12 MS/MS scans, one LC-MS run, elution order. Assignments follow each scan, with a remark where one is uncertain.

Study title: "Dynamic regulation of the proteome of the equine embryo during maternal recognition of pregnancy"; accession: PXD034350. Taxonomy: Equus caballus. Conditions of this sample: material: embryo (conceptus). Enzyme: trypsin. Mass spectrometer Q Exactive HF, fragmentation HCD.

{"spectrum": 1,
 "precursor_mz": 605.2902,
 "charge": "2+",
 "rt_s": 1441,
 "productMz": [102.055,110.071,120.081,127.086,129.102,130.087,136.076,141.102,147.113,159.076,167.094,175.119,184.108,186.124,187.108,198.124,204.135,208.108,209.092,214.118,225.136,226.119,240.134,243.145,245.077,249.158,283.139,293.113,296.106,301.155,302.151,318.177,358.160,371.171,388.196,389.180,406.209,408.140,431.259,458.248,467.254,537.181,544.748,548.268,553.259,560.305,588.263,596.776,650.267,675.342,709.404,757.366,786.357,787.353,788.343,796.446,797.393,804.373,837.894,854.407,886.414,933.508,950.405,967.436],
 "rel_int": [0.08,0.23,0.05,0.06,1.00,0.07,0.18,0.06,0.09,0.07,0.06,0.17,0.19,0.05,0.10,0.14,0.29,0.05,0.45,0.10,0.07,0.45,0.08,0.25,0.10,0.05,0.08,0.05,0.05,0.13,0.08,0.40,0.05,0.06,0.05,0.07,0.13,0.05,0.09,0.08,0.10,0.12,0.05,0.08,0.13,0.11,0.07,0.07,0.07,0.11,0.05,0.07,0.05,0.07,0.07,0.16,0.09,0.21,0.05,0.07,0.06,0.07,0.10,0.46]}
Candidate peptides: none found

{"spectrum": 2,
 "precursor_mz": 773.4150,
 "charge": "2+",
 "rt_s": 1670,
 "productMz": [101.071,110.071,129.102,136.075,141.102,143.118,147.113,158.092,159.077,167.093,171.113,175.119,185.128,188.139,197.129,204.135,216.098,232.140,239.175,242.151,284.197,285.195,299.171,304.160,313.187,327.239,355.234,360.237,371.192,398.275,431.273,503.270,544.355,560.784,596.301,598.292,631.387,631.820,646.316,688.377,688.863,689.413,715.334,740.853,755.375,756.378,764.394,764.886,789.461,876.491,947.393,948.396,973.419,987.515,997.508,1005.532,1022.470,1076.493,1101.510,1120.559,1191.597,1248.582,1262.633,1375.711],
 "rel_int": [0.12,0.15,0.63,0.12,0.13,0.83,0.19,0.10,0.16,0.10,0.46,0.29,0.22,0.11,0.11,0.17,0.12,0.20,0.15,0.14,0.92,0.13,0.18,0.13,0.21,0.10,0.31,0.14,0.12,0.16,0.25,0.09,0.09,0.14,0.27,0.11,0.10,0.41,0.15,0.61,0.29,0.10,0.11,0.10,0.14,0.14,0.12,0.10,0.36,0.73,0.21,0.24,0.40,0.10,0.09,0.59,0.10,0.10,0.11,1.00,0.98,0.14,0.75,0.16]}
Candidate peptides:
  GILAADESTGSIAK(cam)R, 0.75
Annotated peaks: a(2) 143.118, y(1)-NH3 158.092, int(TG) 159.077, b(2) 171.113, y(1) 175.119, int(LA) 185.128, b(3) 284.197, a(4) 327.239, b(4) 355.234, y(2) 360.237, int(LAAD) 371.192, y(3) 431.273, y(9)^2 503.270, y(4) 544.355, y(10)^2 560.784, y(11)^2 596.301, y(5) 631.387, y(12)^2 631.820, y(7) 789.461, y(8) 876.491, y(9)-H2O 987.515, y(9) 1005.532, y(10) 1120.559, y(11) 1191.597, y(12) 1262.633, y(13) 1375.711

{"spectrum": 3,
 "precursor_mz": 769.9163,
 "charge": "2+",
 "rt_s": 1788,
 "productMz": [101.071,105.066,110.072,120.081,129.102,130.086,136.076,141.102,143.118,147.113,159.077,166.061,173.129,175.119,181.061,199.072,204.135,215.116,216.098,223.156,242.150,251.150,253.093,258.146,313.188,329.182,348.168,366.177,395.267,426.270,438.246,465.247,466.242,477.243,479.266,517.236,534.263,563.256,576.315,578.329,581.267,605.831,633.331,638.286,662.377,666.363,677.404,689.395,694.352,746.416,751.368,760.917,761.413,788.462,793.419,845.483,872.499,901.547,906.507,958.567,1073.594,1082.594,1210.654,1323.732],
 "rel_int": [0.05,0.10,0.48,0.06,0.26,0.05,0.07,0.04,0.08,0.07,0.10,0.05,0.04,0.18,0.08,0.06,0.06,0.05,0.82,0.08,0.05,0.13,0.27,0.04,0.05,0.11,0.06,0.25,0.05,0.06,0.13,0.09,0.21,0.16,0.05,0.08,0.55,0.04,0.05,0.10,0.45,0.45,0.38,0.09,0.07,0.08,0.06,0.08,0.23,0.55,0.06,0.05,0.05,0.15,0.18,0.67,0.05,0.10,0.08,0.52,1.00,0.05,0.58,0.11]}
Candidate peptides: no reliable match

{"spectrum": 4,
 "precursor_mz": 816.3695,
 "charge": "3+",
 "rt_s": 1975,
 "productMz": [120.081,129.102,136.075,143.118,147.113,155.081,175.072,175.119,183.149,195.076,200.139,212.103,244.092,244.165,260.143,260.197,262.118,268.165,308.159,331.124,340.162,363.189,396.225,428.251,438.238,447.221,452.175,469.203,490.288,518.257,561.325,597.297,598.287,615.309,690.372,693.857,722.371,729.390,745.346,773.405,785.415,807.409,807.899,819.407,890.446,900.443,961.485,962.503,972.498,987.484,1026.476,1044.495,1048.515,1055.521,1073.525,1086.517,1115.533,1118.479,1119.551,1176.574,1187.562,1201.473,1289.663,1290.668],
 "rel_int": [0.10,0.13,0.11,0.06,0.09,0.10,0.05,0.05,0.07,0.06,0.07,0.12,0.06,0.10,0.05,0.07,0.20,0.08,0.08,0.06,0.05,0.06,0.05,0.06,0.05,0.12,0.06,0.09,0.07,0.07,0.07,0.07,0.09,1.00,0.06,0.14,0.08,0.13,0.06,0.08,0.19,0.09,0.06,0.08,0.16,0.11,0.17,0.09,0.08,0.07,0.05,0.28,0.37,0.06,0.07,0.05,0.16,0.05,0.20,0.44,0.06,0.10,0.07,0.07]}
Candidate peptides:
  SSSSGSYGGGYAGTLAGSDGLPAGNEK, 0.90
Modifications: none
Mass error: -0.7 ppm
Cleavage: one end was not made by the enzyme
Annotated peaks: y(1)-H2O 129.102, immonium Y 136.075, y(1) 147.113, b(2) 175.072, b(3)-H2O 244.092, int(GLP) 268.165, y(6)^2 308.159, b(4)-H2O 331.124, int(PAGN) 340.162, y(4) 447.221, int(PAGNE) 469.203, y(5) 518.257, y(6)-H2O 597.297, y(6)-NH3 598.287, y(6) 615.309, y(8) 785.415, y(9) 900.443, y(10) 987.484, y(11)-H2O 1026.476, y(11) 1044.495, y(12) 1115.533, b(14)-H2O 1201.473

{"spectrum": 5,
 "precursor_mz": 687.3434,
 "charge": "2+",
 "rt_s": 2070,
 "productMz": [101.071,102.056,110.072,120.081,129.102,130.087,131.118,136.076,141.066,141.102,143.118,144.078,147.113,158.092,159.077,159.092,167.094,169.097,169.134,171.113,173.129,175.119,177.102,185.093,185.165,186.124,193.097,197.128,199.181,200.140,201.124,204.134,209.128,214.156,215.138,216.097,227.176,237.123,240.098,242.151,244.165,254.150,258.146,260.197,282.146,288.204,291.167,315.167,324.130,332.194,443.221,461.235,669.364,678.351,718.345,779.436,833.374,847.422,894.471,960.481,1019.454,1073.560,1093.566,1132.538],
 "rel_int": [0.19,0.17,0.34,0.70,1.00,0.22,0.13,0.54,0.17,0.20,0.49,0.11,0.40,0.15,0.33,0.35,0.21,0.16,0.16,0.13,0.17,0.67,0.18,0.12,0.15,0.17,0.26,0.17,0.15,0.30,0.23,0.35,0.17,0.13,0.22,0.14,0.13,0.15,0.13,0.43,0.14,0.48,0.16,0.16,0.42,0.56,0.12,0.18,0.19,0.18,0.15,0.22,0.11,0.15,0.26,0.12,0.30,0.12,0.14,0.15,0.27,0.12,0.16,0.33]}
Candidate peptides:
  LQIWDTAGQE(cam)R, 0.65
Annotated peaks: immonium Q 101.071, y(1)-NH3 158.092, immonium W 159.092, y(1) 175.119, a(2) 214.156, b(2) 242.151, y(6) 718.345, y(7) 833.374, y(8) 1019.454, y(9) 1132.538

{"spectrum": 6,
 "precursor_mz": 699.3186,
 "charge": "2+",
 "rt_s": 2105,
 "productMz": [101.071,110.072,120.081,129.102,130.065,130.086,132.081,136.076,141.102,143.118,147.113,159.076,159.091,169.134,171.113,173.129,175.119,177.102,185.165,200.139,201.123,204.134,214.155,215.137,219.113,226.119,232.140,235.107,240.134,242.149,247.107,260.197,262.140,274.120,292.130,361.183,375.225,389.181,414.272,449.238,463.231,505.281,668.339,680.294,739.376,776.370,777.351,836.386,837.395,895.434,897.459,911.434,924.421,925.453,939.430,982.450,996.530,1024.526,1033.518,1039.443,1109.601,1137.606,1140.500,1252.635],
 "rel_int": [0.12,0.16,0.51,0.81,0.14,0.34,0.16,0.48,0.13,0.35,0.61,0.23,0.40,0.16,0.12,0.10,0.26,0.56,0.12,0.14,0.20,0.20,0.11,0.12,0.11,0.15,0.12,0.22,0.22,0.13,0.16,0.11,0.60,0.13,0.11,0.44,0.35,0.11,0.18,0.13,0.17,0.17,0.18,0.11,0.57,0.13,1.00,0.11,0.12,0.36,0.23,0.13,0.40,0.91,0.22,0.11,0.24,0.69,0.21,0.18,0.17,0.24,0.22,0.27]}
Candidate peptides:
  GTVTDFPGFDE(cam)R, 0.70
Annotated peaks: immonium F 120.081, b(2) 159.076, y(1) 175.119, b(3)-H2O 240.134, y(2) 361.183, y(6)^2 389.181, y(5) 680.294, y(6) 777.351, y(7) 924.421, y(8) 1039.443, y(9) 1140.500

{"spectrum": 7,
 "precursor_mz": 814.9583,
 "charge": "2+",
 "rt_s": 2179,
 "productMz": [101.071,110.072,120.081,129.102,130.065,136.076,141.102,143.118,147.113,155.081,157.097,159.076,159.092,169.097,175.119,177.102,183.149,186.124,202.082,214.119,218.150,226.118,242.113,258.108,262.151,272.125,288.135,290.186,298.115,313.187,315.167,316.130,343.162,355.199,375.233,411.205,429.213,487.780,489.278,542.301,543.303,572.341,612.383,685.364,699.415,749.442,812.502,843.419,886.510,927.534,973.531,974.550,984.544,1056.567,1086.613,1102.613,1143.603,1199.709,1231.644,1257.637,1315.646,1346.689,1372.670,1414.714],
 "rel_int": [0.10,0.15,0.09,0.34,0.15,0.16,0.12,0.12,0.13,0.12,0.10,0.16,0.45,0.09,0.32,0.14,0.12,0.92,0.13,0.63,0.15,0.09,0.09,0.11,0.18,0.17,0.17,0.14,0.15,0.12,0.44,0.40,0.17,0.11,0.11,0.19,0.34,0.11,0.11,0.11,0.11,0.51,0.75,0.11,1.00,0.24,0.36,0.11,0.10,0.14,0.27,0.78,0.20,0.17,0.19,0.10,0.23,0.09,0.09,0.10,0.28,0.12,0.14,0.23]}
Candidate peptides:
  EWLLLSAKDPSAVAK at M+1, 0.99
Modifications: none
Annotated peaks: y(1)-H2O 129.102, y(1) 147.113, immonium W 159.092, y(2) 218.150, a(2) 288.135, b(2)-H2O 298.115, int(AKD) 315.167, b(2) 316.130, int(PSAV) 355.199, b(3)-H2O 411.205, b(3) 429.213, b(4) 542.301, b(4) 13C 543.303, y(6) 572.341, y(9) 886.510, y(10) 973.531, b(9) 1056.567, y(11) 1086.613, y(12) 1199.709

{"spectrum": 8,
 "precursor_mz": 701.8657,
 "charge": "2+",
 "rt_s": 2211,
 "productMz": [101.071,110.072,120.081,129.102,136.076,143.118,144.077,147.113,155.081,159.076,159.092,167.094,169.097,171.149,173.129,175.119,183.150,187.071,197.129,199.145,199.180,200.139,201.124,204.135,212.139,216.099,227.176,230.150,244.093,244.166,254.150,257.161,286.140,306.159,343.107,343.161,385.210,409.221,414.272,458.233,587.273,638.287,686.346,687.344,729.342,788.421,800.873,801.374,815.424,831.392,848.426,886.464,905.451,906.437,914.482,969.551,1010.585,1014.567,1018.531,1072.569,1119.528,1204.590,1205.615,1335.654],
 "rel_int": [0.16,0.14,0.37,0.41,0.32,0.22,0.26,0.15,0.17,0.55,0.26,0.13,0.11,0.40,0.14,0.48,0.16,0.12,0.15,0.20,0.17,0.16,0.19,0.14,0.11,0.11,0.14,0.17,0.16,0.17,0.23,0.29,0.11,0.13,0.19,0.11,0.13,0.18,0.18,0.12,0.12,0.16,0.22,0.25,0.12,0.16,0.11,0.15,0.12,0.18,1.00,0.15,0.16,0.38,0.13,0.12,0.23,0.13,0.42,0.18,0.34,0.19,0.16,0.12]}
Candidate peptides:
  VVE(cam)GLPINDFSR, 0.75
Annotated peaks: immonium F 120.081, a(2) 171.149, y(1) 175.119, b(2) 199.145, int(VE(cam)G) 343.161, b(3) 385.210, y(3) 409.221, y(5) 638.287, y(7)-NH3 831.392, y(7) 848.426, y(9) 1018.531, y(10) 1204.590

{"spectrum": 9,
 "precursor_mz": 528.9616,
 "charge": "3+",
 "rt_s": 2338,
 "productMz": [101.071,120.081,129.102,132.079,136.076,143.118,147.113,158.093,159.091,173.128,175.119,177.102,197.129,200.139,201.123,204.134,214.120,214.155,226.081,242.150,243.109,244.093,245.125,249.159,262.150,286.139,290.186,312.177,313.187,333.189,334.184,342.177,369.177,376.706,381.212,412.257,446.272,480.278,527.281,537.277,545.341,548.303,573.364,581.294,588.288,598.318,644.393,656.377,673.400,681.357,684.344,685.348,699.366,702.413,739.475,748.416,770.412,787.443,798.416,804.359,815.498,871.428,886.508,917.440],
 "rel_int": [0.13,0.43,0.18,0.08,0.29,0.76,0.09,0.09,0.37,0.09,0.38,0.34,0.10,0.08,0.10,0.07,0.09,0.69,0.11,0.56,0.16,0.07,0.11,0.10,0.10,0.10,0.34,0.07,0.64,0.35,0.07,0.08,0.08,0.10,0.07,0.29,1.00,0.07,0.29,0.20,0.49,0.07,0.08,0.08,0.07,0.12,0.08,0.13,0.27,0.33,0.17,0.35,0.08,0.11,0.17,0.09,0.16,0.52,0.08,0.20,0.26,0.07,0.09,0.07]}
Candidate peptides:
  (cam)-LAAVDATVNQVLASR, 0.70
Annotated peaks: immonium Q 101.071, a(1) 143.118, y(1)-NH3 158.093, int(TV-CO) 173.128, y(1) 175.119, int(TV) 201.123, int(VN) 214.120, a(2) 214.155, b(2) 242.150, int(NQ) 243.109, y(2)-NH3 245.125, y(2) 262.150, int(AVD) 286.139, b(3) 313.187, y(3) 333.189, int(VNQ) 342.177, b(4) 412.257, y(4) 446.272, b(5) 527.281, y(5) 545.341, b(6) 598.318, y(6)-NH3 656.377, y(6) 673.400, b(7)-H2O 681.357, b(7) 699.366, y(7)-NH3 770.412, y(7) 787.443, y(8) 886.508

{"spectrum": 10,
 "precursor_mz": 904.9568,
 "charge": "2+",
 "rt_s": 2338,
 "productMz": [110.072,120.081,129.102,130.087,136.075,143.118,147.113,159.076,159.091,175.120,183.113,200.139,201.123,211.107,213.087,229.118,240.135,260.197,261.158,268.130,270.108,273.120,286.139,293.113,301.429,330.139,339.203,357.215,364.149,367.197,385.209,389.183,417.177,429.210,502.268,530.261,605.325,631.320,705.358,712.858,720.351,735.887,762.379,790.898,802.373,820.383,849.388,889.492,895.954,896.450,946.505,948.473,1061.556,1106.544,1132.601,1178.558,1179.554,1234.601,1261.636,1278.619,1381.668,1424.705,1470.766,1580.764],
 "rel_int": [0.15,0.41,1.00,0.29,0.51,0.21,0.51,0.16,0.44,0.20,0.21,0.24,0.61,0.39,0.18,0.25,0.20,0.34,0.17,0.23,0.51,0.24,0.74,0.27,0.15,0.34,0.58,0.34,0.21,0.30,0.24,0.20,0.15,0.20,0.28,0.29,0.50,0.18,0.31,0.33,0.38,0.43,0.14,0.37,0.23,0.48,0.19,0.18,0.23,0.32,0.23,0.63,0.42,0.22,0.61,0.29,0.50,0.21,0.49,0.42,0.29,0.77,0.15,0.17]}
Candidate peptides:
  EVGVYEALKDD(cam)SWLK, 0.70
Annotated peaks: y(1)-H2O 129.102, y(1)-NH3 130.087, immonium Y 136.075, y(1) 147.113, immonium W 159.091, a(2) 201.123, b(2)-H2O 211.107, b(2) 229.118, y(2) 260.197, b(3)-H2O 268.130, b(3) 286.139, int(YE) 293.113, a(4) 357.215, int(YEA) 364.149, b(4)-H2O 367.197, b(4) 385.209, b(5)-H2O 530.261, y(10)^2 631.320, y(5) 705.358, y(11)^2 712.858, y(12)^2 762.379, y(13)^2 790.898, y(6)-H2O 802.373, y(6) 820.383, p-H2O^2 895.954, p-NH3^2 896.450, y(7) 948.473, y(8) 1061.556, y(9) 1132.601, y(10) 1261.636, y(11) 1424.705

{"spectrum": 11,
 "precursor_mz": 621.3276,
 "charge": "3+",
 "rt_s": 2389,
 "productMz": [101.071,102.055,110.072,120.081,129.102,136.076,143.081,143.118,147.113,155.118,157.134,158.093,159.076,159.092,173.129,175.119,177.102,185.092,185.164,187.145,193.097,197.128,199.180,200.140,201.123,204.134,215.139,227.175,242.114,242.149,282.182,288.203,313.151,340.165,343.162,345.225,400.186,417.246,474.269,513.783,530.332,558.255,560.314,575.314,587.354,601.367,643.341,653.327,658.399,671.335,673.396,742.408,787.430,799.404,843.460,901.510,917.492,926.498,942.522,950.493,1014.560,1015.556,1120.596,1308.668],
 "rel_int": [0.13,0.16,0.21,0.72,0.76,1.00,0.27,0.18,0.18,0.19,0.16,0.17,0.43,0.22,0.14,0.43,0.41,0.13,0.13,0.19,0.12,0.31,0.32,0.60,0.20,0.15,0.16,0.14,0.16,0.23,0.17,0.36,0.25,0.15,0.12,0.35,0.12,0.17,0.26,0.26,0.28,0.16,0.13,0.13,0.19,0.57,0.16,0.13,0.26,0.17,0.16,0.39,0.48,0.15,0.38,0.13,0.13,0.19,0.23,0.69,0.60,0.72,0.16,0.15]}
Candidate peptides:
  AAVPSGASTGIYE(cam)ALELR, 0.70
Annotated peaks: immonium E 102.055, immonium Y 136.076, b(2) 143.081, y(1)-NH3 158.093, y(1) 175.119, int(PSG) 242.114, b(3) 242.149, y(2) 288.203, int(PSGA) 313.151, y(3) 417.246, y(4) 530.332, y(5) 601.367, y(6) 787.430, y(7) 950.493, y(9) 1120.596, y(11) 1308.668

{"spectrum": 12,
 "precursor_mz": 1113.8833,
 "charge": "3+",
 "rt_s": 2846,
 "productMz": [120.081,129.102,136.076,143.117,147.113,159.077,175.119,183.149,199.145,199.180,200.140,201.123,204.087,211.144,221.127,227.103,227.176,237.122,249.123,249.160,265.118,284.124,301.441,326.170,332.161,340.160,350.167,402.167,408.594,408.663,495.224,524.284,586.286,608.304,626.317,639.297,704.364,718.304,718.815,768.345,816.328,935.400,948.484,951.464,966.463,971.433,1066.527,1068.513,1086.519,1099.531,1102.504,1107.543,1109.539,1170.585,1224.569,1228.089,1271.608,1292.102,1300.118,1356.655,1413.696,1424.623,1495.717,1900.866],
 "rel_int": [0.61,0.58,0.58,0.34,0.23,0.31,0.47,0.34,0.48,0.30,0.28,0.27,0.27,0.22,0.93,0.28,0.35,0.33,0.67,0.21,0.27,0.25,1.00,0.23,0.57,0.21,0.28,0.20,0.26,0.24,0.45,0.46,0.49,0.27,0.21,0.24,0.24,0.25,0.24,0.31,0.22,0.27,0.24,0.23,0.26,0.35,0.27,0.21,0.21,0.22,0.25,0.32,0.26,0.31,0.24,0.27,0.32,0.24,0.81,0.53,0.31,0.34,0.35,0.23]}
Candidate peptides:
  TFTYLLGSDAAALLFNSKNEDLNAEDVYSR at M+2, 0.99
Modifications: none
Annotated peaks: immonium F 120.081, immonium Y 136.076, y(1) 175.119, int(LL-CO) 199.180, a(2) 221.127, int(LL) 227.176, int(TY-CO) 237.122, b(2) 249.123, int(TY) 265.118, b(3)-H2O 332.161, b(3) 350.167, b(4)-H2O 495.224, y(4) 524.284, b(5)-H2O 608.304, b(5) 626.317, y(5) 639.297, y(6) 768.345, b(18)-H2O^2 948.484, y(9) 1066.527, y(19)^2 1099.531, p-NH3^3 1107.543, y(21)^2 1170.585, y(22)^2 1228.089, y(23)^2 1271.608, y(24)^2 1300.118, y(25)^2 1356.655, y(12) 1424.623, y(16) 1900.866